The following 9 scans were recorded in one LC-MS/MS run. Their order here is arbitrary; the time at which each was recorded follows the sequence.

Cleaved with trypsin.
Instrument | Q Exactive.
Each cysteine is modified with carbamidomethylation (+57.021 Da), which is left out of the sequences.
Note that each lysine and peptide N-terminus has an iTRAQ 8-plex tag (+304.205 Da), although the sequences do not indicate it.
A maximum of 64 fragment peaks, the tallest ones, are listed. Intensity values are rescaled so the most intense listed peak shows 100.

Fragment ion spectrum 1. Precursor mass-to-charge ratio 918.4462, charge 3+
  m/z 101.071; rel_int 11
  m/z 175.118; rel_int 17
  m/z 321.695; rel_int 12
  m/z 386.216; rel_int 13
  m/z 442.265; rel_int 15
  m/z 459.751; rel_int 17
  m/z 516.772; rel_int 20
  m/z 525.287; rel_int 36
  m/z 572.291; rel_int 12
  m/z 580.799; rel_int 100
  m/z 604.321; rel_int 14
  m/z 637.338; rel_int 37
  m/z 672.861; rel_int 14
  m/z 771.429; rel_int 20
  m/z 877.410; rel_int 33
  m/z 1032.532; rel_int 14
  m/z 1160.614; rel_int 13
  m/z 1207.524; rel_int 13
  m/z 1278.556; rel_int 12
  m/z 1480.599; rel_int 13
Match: HTVEFNQLAMANSEGSEAMLNR (prob. 0.99)
Fragment annotation:
y_1: 175.118
y_5: 604.321
y_8: 877.410
y_11: 1207.524
y_12: 1278.556
b_1: 442.265
b_3++: 321.695
b_4: 771.429
b_4++: 386.216
b_5++: 459.751
b_6: 1032.532
b_6++: 516.772
b_7: 1160.614
b_7++: 580.799
b_8++: 637.338
b_9++: 672.861
b_7-NH3++: 572.291
imm(Q): 101.071
Recorded at 39.5 min

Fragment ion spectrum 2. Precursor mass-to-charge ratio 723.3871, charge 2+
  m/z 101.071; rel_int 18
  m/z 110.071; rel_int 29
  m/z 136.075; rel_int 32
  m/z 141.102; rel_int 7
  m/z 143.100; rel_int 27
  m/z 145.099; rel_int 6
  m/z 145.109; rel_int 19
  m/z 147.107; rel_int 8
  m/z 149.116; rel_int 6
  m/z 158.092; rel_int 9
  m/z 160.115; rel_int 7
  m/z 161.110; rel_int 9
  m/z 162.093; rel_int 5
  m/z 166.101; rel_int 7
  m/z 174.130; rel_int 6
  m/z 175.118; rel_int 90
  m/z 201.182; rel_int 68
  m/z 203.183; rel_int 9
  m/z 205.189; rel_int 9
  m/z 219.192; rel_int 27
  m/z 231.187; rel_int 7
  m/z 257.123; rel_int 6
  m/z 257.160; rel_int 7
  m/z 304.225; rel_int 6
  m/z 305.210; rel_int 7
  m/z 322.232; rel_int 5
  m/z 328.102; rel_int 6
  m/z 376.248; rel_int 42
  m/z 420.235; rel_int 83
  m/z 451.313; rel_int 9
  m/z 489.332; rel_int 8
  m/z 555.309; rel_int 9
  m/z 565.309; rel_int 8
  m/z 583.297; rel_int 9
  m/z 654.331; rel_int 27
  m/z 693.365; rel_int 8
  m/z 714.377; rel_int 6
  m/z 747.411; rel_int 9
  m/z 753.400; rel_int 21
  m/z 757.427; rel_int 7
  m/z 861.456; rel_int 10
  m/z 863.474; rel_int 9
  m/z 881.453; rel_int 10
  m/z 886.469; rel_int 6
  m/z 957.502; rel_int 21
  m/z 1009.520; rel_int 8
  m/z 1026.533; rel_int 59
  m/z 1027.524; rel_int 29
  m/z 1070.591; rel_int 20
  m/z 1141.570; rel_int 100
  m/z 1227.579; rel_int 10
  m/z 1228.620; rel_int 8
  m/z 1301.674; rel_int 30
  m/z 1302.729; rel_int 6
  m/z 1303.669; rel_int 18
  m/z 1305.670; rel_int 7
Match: DYAVQQYVR (prob. 0.99)
Fragment annotation:
y_1: 175.118
y_4: 565.309
y_5: 693.365
y_7: 863.474
y_8: 1026.533
b_1: 420.235
b_2: 583.297
b_3: 654.331
b_4: 753.400
b_5: 881.453
b_6: 1009.520
y_1-NH3: 158.092
y_2-NH3: 257.160
a_2: 555.309
p-H2O++: 714.377
imm(Q): 101.071
imm(Y): 136.075
tag ion: 305.210
Recorded at 23.3 min

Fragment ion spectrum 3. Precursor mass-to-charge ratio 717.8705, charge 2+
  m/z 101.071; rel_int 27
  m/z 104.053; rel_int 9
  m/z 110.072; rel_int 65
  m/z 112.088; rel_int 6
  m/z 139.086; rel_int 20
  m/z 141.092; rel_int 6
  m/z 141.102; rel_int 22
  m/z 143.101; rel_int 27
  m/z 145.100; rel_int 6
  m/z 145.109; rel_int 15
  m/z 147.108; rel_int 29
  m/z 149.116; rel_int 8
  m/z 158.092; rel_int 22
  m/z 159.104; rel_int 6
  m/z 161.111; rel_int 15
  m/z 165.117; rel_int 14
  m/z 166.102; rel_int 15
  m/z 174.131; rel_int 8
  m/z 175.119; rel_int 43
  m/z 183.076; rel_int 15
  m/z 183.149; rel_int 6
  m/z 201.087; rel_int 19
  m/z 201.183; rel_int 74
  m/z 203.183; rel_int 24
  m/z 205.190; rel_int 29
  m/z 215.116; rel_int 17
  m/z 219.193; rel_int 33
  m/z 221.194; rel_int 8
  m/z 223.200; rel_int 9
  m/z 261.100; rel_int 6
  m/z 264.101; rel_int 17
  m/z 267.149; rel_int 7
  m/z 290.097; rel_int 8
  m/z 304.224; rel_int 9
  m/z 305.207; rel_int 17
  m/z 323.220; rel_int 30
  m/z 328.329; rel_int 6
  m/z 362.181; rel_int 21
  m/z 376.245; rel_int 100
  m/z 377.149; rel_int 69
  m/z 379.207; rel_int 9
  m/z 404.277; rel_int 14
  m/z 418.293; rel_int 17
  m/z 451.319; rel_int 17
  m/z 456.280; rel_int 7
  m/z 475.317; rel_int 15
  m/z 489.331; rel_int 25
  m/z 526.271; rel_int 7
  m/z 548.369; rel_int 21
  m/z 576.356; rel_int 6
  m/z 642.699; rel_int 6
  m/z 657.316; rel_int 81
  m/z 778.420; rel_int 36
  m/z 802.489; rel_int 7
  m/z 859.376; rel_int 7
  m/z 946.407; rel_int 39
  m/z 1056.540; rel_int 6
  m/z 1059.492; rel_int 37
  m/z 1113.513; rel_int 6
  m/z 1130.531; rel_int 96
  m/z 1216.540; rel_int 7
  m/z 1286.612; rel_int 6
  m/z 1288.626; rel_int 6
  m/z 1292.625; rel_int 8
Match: AISSDMFFGR (prob. 0.99)
Fragment annotation:
y_1: 175.119
y_3: 379.207
y_4: 526.271
y_5: 657.316
y_7: 859.376
y_8: 946.407
y_9: 1059.492
b_1: 376.245
b_2: 489.331
b_3: 576.356
b_5: 778.420
b_7: 1056.540
y_1-NH3: 158.092
y_2-NH3: 215.116
y_3-NH3: 362.181
a_3: 548.369
int. SSD: 290.097
imm(M): 104.053
imm(R-NH3): 112.088
Recorded at 43.2 min

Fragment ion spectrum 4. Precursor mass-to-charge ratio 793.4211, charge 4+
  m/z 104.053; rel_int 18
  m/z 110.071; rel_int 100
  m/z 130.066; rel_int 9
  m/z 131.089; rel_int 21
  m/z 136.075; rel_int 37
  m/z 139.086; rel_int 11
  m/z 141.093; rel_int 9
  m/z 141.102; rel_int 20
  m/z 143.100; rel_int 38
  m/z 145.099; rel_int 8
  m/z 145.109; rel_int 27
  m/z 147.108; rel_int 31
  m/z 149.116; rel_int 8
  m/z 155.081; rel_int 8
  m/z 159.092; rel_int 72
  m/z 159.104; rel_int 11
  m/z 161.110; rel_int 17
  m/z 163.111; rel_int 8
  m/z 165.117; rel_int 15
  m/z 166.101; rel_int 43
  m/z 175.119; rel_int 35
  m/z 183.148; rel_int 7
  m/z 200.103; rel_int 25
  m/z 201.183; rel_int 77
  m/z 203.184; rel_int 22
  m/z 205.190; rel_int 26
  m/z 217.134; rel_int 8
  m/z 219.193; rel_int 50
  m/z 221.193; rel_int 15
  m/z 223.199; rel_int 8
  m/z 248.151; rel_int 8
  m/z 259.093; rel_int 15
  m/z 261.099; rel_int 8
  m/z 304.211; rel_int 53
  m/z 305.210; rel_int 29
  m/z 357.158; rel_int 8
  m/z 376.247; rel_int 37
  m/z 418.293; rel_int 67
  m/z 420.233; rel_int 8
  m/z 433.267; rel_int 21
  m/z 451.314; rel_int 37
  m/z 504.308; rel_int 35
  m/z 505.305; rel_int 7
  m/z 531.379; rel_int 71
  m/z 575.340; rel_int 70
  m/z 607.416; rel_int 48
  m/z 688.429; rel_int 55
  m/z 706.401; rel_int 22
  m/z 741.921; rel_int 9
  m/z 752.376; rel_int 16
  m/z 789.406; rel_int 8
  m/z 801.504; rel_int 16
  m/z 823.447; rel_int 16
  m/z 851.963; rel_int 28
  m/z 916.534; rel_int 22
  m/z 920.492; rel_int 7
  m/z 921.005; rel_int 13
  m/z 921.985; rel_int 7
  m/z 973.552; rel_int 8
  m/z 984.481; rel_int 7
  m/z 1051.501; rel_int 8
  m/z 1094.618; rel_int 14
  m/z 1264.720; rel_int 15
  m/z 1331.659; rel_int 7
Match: AGAALIDGWGDHGYAFGIMQIDKR (prob. 0.99)
Fragment annotation:
y_1: 175.119
y_2: 607.416
y_2++: 304.211
y_6: 1094.618
y_8: 1264.720
y_9++: 706.401
y_10++: 741.921
y_11++: 823.447
y_12++: 851.963
y_13++: 920.492
y_17+++: 752.376
b_1: 376.247
b_2: 433.267
b_3: 504.308
b_4: 575.340
b_5: 688.429
b_6: 801.504
b_7: 916.534
b_8: 973.552
b_11: 1331.659
int. GAA: 200.103
imm(M): 104.053
imm(H): 110.071
imm(Y): 136.075
imm(W): 159.092
tag ion: 305.210
Recorded at 55.1 min

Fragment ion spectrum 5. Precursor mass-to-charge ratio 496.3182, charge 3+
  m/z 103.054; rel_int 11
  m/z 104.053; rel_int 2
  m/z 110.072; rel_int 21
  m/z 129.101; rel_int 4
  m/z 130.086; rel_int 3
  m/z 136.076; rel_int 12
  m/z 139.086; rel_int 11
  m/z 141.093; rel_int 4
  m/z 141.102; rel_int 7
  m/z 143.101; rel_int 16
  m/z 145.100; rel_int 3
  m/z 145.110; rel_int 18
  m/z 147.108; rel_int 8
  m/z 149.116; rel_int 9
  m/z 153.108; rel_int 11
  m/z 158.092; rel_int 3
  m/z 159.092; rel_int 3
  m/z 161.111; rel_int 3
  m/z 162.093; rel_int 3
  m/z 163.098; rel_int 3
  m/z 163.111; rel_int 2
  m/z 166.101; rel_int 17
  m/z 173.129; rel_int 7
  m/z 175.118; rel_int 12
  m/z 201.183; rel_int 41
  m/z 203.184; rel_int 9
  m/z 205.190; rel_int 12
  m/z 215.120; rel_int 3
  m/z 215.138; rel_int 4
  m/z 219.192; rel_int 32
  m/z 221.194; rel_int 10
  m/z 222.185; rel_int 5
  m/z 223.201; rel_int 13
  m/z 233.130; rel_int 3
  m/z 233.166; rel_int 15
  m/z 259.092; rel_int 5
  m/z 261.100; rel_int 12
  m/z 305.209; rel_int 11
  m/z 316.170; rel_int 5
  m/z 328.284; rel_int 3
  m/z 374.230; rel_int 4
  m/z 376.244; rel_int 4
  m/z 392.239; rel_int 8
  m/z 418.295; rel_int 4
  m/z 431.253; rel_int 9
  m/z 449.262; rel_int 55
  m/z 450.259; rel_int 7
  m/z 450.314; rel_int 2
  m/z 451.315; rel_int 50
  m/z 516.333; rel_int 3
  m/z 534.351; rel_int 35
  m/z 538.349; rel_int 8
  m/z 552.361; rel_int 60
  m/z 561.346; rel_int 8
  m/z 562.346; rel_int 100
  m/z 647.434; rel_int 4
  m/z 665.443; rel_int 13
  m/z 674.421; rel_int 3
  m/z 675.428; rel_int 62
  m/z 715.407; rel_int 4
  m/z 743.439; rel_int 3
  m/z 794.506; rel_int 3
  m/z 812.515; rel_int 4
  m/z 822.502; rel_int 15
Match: SGIIFITK (prob. 0.99)
Fragment annotation:
y_1: 451.315
y_2: 552.361
y_3: 665.443
y_4: 812.515
b_1: 392.239
b_2: 449.262
b_3: 562.346
b_4: 675.428
b_5: 822.502
y_3-H2O: 647.434
y_4-H2O: 794.506
b_2-H2O: 431.253
a_3: 534.351
int. IT: 215.138
tag ion: 305.209
Recorded at 40.3 min

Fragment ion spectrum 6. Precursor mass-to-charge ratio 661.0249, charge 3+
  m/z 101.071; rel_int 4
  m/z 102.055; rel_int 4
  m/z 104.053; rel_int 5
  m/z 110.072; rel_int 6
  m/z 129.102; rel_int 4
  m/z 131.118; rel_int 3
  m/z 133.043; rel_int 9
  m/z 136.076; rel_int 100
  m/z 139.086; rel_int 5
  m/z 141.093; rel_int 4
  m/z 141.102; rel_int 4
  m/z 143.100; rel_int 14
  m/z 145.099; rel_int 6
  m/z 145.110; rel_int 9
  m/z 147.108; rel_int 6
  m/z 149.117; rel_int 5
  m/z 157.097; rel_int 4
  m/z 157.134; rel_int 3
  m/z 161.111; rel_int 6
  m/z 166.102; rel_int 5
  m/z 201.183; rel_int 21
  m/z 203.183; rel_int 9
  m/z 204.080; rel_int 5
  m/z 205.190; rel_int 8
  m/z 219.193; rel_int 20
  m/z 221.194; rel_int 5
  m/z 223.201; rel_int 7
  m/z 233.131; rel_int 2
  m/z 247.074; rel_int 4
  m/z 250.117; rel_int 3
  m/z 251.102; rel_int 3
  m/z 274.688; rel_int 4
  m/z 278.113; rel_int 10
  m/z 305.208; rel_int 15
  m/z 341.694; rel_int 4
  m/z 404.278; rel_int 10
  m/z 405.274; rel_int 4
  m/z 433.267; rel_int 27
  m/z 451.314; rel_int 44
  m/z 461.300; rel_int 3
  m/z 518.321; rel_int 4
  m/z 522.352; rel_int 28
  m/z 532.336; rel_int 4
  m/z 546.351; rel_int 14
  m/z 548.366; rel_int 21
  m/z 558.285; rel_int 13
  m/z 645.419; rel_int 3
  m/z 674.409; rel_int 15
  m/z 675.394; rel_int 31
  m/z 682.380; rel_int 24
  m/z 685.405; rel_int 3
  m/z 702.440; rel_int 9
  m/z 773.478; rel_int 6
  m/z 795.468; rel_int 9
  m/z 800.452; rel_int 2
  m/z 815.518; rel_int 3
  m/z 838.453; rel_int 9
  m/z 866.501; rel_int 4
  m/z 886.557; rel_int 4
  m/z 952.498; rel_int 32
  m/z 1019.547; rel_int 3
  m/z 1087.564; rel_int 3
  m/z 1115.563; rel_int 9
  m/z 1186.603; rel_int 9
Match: QLEYNYAICAK (prob. 0.99)
Fragment annotation:
y_1: 451.314
y_2: 522.352
y_3: 682.380
y_3++: 341.694
y_4: 795.468
y_5: 866.501
b_1: 433.267
b_2: 546.351
b_3: 675.394
b_4: 838.453
b_5: 952.498
b_6: 1115.563
b_7: 1186.603
a_1: 405.274
a_6: 1087.564
int. YN-CO: 250.117
int. YN: 278.113
imm(Q): 101.071
imm(E): 102.055
imm(C(cam)): 133.043
imm(Y): 136.076
tag ion: 305.208
Recorded at 29.8 min

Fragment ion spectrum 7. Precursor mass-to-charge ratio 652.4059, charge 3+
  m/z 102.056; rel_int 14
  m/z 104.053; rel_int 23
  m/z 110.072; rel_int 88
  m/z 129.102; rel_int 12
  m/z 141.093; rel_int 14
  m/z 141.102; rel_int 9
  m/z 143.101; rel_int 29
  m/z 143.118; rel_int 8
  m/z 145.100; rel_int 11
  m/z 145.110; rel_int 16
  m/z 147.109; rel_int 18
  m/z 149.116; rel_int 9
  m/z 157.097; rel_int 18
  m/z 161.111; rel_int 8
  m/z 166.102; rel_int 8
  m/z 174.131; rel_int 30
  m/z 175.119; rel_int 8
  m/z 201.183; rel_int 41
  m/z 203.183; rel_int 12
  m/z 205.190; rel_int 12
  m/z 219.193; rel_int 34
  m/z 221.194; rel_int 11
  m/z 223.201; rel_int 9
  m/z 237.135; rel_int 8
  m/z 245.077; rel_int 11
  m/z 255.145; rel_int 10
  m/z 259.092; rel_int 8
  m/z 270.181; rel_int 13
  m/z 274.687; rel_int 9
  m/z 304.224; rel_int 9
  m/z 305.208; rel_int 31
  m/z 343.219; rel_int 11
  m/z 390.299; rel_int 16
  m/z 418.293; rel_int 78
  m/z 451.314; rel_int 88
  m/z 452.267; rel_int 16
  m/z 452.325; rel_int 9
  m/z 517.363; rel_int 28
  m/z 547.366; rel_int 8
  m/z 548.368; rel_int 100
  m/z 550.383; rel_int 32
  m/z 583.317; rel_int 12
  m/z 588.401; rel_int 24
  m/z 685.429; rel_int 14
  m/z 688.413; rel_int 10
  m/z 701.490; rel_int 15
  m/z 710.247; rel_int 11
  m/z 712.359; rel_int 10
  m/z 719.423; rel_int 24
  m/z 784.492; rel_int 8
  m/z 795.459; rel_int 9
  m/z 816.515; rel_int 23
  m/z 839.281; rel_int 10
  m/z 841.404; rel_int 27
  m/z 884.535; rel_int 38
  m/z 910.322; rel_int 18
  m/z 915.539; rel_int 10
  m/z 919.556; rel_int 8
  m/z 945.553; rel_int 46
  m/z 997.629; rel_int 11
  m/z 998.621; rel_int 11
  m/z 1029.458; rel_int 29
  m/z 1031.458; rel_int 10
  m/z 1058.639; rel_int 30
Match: IVAIDEIIVHPK (prob. 0.99)
Fragment annotation:
y_1: 451.314
y_2: 548.368
y_2++: 274.687
y_3: 685.429
y_3++: 343.219
y_4: 784.492
b_1: 418.293
b_2: 517.363
b_3: 588.401
b_4: 701.490
b_5: 816.515
b_6: 945.553
b_7: 1058.639
a_1: 390.299
int. VH: 237.135
int. DE: 245.077
imm(E): 102.056
imm(H): 110.072
Recorded at 55.2 min

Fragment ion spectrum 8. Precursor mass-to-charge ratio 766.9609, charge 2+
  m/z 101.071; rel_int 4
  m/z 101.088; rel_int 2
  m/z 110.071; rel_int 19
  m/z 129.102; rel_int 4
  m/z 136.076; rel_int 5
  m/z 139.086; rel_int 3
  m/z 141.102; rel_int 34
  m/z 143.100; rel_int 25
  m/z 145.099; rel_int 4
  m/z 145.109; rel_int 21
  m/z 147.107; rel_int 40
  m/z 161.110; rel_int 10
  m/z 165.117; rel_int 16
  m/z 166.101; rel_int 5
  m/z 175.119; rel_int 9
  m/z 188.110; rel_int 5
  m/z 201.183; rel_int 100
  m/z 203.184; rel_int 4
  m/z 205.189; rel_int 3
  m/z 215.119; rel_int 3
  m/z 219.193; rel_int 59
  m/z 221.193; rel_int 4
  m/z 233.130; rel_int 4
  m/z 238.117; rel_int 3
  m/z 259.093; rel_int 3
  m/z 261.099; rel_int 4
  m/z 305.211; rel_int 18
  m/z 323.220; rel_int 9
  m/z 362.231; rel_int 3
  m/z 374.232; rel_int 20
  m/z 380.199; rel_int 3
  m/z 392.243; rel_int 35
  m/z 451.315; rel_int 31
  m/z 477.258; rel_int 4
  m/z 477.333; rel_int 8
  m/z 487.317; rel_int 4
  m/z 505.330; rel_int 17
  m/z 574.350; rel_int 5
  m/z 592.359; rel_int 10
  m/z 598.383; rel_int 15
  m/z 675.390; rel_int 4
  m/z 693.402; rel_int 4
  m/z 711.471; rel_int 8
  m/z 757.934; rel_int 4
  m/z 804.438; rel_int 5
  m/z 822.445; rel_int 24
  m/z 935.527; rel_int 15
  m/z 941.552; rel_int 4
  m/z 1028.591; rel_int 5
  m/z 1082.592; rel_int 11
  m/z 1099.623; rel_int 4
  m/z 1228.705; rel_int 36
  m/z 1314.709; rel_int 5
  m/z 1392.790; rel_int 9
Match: SLSTELFK (prob. 0.99)
Fragment annotation:
y_1: 451.315
y_2: 598.383
y_3: 711.471
y_5: 941.552
y_6: 1028.591
b_1: 392.243
b_2: 505.330
b_3: 592.359
b_4: 693.402
b_5: 822.445
b_6: 935.527
b_7: 1082.592
b_2-H2O: 487.317
b_3-H2O: 574.350
b_4-H2O: 675.390
b_5-H2O: 804.438
a_2: 477.333
tag ion: 305.211
Recorded at 36.5 min

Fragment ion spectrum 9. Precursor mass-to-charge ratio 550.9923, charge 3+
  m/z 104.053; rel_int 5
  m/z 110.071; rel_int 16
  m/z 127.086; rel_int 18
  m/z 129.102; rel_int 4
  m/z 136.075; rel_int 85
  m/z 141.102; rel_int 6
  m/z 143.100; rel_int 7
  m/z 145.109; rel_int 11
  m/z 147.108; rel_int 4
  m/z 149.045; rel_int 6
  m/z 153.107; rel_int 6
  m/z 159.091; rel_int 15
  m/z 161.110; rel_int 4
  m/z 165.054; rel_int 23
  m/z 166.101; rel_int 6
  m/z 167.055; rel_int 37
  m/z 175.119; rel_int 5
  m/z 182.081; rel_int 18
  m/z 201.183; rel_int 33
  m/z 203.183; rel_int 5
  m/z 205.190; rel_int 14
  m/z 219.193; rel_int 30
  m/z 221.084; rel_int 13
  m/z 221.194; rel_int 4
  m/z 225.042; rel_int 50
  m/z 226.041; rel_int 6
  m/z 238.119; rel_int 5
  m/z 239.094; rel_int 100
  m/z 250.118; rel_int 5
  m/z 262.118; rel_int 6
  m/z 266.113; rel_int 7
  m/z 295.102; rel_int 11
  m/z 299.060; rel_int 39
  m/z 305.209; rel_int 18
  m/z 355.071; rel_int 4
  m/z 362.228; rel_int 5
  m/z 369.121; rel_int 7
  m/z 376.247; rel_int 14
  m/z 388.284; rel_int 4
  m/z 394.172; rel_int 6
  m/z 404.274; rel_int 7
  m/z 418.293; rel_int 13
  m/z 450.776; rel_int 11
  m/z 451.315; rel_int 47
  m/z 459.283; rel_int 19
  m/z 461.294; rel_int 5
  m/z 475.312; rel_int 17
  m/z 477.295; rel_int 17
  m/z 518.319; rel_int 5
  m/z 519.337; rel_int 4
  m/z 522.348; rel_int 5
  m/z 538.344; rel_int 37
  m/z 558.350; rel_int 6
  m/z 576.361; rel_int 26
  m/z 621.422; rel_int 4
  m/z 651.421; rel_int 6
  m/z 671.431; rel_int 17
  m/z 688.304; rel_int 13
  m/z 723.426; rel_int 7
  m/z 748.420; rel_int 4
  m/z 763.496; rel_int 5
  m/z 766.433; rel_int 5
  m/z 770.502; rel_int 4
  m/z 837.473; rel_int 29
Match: ATVFNYLSK (prob. 0.99)
Fragment annotation:
y_1: 451.315
y_2: 538.344
y_3: 651.421
b_1: 376.247
b_2: 477.295
b_3: 576.361
b_4: 723.426
b_5: 837.473
b_2-H2O: 459.283
b_3-H2O: 558.350
imm(Y): 136.075
tag ion: 305.209
Recorded at 46.2 min